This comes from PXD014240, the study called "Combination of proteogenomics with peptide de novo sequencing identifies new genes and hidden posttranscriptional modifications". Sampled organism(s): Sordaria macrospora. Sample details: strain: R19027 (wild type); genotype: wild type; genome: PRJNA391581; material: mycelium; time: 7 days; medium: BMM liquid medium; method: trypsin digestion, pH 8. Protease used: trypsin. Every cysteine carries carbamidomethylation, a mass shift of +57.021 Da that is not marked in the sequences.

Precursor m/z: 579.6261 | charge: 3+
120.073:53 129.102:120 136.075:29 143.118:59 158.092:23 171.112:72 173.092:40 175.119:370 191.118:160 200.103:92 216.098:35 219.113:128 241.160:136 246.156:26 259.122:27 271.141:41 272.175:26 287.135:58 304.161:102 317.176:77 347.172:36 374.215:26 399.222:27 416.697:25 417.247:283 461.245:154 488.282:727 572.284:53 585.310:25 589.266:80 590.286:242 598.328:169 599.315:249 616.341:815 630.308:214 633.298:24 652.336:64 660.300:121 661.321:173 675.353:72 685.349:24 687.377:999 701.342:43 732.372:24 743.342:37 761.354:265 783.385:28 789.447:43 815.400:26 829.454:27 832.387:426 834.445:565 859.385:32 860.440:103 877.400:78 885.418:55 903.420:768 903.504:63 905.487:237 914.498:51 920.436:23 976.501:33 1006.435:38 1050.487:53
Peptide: SGVKEEMAAFAQAIER
Reliability: 0.99
Next best: none
Mods: none
Chemical formula: C74H121N21O25S
Calculated monoisotopic mass: 1735.8563 Da
Precursor error: +0.1 ppm
Cleavages seen: 10 of 15
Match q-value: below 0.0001
Taxon: Sordaria macrospora
Measured neutral mass: 1735.856 Da
Ions assigned: 158.09 = y1-17, 175.12 = y1, 191.12 = int(AF-28), 200.10 = int(AQ), 219.11 = int(AF), 271.14 = int(AQA), 287.14 = y2-17, 304.16 = y2, 347.17 = int(FAQ), 416.70 = b8^2+, 417.25 = y3, 488.28 = y4, 598.33 = y5-18, 599.32 = y5-17, 616.34 = y5, 630.31 = b6, 687.38 = y6, 743.34 = b7-18, 761.35 = b7, 832.39 = b8, 834.45 = y7, 885.42 = b9-18, 903.42 = b9, 905.49 = y8, 1050.49 = b10
Likely co-fragmented peptide: VAVEWFEDTAESQAR (3+), giving 171.11 = b2, 246.16 = y2, 374.22 = y3, 399.22 = b4, 461.25 = y4, 590.29 = y5, 661.32 = y6, 732.37 = b6, 877.40 = y8